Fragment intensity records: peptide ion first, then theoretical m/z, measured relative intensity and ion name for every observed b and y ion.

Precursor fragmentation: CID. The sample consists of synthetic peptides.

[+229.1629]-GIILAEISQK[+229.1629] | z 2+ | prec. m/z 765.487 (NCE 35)
	904.53/100.00 = y6
	826.52/91.99 = b6
	513.36/87.01 = b3
	591.37/81.98 = y3
	1017.61/81.98 = y7
	626.44/77.98 = b4
	400.28/68.99 = b2
	704.45/66.99 = y4
	1130.70/60.01 = y8
	833.49/56.98 = y5
	697.48/54.98 = b5
	939.61/50.00 = b7
	376.28/32.01 = y1
	287.19/26.00 = b1
	504.33/21.00 = y2
	1026.64/21.00 = b8
	1154.70/11.00 = b9
	1243.78/8.00 = y9

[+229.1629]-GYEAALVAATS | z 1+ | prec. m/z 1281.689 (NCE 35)
	933.52/100.00 = b7
	834.46/79.98 = b6
	1004.56/79.00 = b8
	1075.60/68.02 = b9
	721.37/45.00 = b5
	1176.65/37.01 = b10
	650.33/18.01 = b4
	579.30/14.00 = b3
	450.26/2.00 = b2

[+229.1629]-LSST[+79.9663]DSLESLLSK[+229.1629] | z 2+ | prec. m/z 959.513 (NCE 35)
	1105.67/100.00 = y8
	430.29/94.28 = b2
	905.55/82.85 = y6
	1220.69/82.85 = y9
	343.25/59.97 = b1
	813.36/59.97 = b5
	376.28/54.25 = y1
	776.51/48.57 = y5
	900.39/39.99 = b6
	576.39/31.42 = y3
	463.31/25.71 = y2
	689.48/22.86 = y4
	788.39/22.86 = y12++
	1018.63/17.14 = y7
	1142.52/17.14 = b8
	1455.72/17.14 = b11
	698.33/14.28 = b4
	517.32/8.57 = b3
	701.36/8.57 = y10++
	1013.48/8.57 = b7
	1542.75/8.57 = b12
	1575.77/8.57 = y12
	744.87/5.71 = y11++
	610.85/2.86 = y9++
	1229.55/2.86 = b9
	1342.63/2.86 = b10

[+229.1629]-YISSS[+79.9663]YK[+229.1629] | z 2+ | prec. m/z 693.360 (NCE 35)
	539.34/100.00 = y2
	506.32/72.02 = b2
	376.28/68.02 = y1
	593.35/39.99 = b3
	393.23/35.01 = b1
	880.40/23.00 = y5
	680.38/18.99 = b4
	1010.44/16.00 = b6
	397.19/13.00 = y4++
	993.49/13.00 = y6
	706.34/9.00 = y3
	497.25/8.00 = y6++
	847.38/5.00 = b5
	793.37/2.00 = y4

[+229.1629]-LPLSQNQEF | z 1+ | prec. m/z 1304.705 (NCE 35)
	962.46/100.00 = y8
	1139.63/64.99 = b8
	1010.58/27.00 = b7
	882.52/18.01 = b6
	768.48/14.00 = b5
	553.39/13.00 = b3
	640.42/9.00 = b4
	752.32/5.00 = y6
	865.41/2.00 = y7
	440.31/1.00 = b2
	537.23/1.00 = y4
	665.29/1.00 = y5

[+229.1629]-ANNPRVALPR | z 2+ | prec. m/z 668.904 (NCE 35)
	529.29/100.00 = b3
	555.36/90.92 = y5
	581.85/90.92 = b9++
	1065.64/81.84 = b8
	1162.69/81.84 = b9
	533.32/77.29 = b8++
	808.52/59.08 = y7
	272.17/45.46 = y2
	476.78/45.46 = b7++
	626.35/36.35 = b4
	415.25/31.81 = b2
	456.29/31.81 = y4
	782.45/31.81 = b5
	301.21/22.73 = b1
	391.73/22.73 = b5++
	952.55/22.73 = b7
	461.78/18.18 = y8++
	922.56/18.18 = y8
	385.26/13.64 = y3
	404.76/13.64 = y7++
	441.26/9.09 = b6++
	518.80/9.09 = y9++
	881.52/9.09 = b6
	1036.60/9.09 = y9
	711.46/4.54 = y6

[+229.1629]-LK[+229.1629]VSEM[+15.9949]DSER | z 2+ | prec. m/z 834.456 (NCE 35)
	391.19/100.00 = y3
	1277.72/69.48 = b7
	1015.66/41.06 = b5
	1493.79/29.47 = b9
	653.26/20.00 = y5
	799.58/18.95 = b3
	663.33/15.78 = y9++
	700.51/15.78 = b2
	869.33/12.63 = y7
	968.40/10.53 = y8
	747.40/9.47 = b9++
	391.65/8.42 = y6++
	343.25/7.37 = b1
	639.36/7.37 = b7++
	506.22/6.32 = y4
	886.61/6.32 = b4
	304.16/4.21 = y2
	682.88/4.21 = b8++
	1162.69/4.21 = b6
	1364.75/3.16 = b8
	508.33/2.11 = b5++
	782.30/2.11 = y6
	1325.66/2.11 = y9

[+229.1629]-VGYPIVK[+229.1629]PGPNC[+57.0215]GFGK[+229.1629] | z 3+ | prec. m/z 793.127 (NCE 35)
	760.43/100.00 = y10++
	608.40/87.01 = b7++
	1162.59/64.01 = y9
	915.03/41.99 = y13++
	581.80/33.01 = y9++
	549.32/31.01 = b3
	1025.07/29.00 = y15++
	759.46/27.00 = b5
	376.28/23.00 = y1
	685.43/21.00 = b9++
	1065.53/17.00 = y8
	858.53/15.00 = b6
	637.39/14.00 = y4
	733.96/14.00 = b10++
	433.30/13.00 = y2
	386.26/12.00 = b2
	1215.79/12.00 = b7
	809.96/11.00 = y11++
	996.56/11.00 = y14++
	580.37/10.00 = y3
	871.00/10.00 = b12++
	1001.55/10.00 = b15++
	1008.51/9.00 = y7
	329.24/7.00 = b1
	656.92/7.00 = b8++
	973.04/7.00 = b14++
	504.76/6.00 = y7++
	646.38/6.00 = b4
	797.42/6.00 = y5
	899.51/6.00 = b13++
	866.50/5.00 = y12++
	911.46/4.00 = y6
	533.27/3.00 = y8++
	1519.85/2.00 = y10
	456.23/1.00 = y6++
	1369.86/1.00 = b9
	1618.91/1.00 = y11